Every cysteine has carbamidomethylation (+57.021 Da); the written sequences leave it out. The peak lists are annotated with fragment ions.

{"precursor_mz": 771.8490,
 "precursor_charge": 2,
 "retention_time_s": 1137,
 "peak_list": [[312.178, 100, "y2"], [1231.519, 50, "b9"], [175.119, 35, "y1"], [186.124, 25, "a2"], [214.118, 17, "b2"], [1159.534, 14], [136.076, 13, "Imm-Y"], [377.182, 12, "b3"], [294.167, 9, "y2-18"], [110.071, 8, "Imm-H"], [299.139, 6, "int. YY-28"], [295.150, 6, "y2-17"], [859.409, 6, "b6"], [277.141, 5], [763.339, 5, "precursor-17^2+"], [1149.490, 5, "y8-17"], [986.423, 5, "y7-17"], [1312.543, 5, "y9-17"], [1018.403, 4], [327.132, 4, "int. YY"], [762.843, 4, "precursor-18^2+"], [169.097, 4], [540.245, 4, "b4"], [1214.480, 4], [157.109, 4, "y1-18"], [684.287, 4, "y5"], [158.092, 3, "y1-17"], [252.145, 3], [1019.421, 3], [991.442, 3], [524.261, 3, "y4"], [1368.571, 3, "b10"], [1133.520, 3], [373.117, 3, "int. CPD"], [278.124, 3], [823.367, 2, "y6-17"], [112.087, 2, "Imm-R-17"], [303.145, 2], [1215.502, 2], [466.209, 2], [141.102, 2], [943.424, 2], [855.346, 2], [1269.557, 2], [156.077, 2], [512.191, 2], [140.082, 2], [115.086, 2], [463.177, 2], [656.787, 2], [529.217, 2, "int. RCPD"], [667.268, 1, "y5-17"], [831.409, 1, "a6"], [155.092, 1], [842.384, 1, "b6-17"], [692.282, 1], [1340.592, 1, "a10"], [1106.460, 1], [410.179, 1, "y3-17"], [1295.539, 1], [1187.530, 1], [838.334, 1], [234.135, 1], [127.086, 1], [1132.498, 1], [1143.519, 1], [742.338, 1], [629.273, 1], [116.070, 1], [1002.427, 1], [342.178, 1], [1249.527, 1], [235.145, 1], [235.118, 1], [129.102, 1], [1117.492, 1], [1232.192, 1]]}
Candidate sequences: {"NVYYYRCPDHR": "confident"}
Modifications: only the fixed ones
Elemental formula: C68H95N21O19S
Calculated mass: 1541.6834 Da
Mass error: +0.0 ppm
Matched intensity: 79%
Bond coverage: 7 of 10
Precursor neutral mass: 1541.683 Da
Residues whose order the peaks leave open: N1-V2, Y5-R6, P8-D9

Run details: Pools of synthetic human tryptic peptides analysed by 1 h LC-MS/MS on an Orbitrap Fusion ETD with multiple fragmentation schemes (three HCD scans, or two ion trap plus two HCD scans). Recorded for this sample: run type: standard. Acquired with HCD fragmentation. Material: synthetic peptides.